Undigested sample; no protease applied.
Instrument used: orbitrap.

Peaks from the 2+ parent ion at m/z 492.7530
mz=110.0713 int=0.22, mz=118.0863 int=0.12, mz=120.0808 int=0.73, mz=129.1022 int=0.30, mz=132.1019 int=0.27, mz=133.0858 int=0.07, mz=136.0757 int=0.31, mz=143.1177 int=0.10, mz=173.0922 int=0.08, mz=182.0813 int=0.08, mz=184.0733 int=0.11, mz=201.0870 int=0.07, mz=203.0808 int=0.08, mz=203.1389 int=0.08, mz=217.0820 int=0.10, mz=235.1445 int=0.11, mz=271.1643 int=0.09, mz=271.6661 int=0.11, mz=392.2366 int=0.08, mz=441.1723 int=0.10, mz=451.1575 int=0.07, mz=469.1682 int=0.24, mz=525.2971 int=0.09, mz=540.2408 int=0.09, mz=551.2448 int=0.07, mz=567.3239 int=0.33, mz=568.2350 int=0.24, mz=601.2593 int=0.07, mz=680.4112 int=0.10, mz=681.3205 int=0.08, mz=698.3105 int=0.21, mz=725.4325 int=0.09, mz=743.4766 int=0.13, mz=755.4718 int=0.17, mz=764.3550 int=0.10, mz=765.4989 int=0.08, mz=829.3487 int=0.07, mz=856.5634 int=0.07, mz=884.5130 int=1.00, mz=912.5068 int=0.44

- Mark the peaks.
  132.1019 [y1]; 469.1682 [b4]; 568.2350 [b5]; 110.0713 [imm(H)]; 764.3550 [b7-H2O]; 441.1723 [a4]; 217.0820 [a2]; 540.2408 [a5]; 681.3205 [b6]; 203.1389 [y2]; 451.1575 [b4-H2O]

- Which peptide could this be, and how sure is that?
    DESHVITAL	99%